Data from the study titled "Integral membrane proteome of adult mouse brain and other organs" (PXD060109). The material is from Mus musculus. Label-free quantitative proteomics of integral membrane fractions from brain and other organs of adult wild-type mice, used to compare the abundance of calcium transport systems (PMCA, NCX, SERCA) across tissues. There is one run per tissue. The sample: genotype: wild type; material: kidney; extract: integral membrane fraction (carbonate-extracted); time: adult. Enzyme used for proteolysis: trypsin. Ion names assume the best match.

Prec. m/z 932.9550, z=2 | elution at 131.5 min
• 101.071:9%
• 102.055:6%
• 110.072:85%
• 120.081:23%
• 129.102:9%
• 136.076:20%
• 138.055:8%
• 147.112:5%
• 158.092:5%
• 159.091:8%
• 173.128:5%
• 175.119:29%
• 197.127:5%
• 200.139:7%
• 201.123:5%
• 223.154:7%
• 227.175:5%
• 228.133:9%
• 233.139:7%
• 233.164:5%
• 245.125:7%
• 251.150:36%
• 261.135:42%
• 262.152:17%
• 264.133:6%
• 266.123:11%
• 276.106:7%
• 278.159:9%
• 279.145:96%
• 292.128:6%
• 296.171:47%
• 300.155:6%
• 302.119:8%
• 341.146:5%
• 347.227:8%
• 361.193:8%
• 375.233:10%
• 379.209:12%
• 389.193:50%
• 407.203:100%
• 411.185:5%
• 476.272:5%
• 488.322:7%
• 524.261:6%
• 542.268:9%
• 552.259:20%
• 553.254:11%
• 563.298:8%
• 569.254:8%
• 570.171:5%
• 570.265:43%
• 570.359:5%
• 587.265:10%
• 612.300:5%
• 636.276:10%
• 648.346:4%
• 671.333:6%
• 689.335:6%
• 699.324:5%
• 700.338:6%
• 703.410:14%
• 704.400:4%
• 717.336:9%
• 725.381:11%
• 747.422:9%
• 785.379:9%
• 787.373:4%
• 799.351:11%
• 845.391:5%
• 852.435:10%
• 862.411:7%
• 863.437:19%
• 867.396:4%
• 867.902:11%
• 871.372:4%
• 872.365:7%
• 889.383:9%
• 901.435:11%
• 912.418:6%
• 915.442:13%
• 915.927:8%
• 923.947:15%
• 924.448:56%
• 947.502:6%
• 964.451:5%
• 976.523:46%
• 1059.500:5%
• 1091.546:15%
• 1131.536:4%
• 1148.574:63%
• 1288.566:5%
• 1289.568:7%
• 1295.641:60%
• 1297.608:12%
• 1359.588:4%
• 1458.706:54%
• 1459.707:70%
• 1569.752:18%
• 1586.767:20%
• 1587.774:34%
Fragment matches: 407.20 [b3], 279.15 [b2], 110.07 [imm H], 1459.71 [y12 13C], 1148.57 [y10], 1295.64 [y11], 924.45 [precursor-NH3(2+)], 1458.71 [y12], 389.19 [b3-H2O], 976.52 [y8], 570.27 [b4], 261.14 [b2-H2O], 251.15 [a2], 1587.77 [y13 13C], 175.12 [y1], 120.08 [imm F], 1586.77 [y13], 136.08 [imm Y], 552.26 [b4-H2O], 863.44 [y7], 1569.75 [y13-NH3], 262.15 [y2], 923.95 [precursor-H2O(2+)], 1091.55 [y9], 703.41 [y6], 379.21 [a3], 266.12 [internal HQ], 375.23 [y3], 785.38 [y13-NH3(2+)], 101.07 [imm Q], 542.27 [a4], 717.34 [b5], 889.38 [b7], 862.41 [y14(2+)], 488.32 [y4], 245.13 [y2-NH3], 872.37 [b7-NH3], 264.13 [internal QY-CO], 292.13 [internal QY], 201.12 [internal LS], 227.18 [internal LL], 173.13 [internal LS-CO], 699.32 [b5-H2O], 158.09 [y1-NH3], 871.37 [b7-H2O], 1131.54 [y10-NH3], 1359.59 [b11-H2O]
Candidate: [+27.9949]-IHQYFGDLC[+57.0215]SQLLSR
Certainty: fairly confident, 90%
Mods: formylation on the N-terminus and carbamidomethylation on C9
Backbone bonds with an ion: 13 of 14
Observed mass: 1863.895 Da
Order not fixed by the main ion series: S10-Q11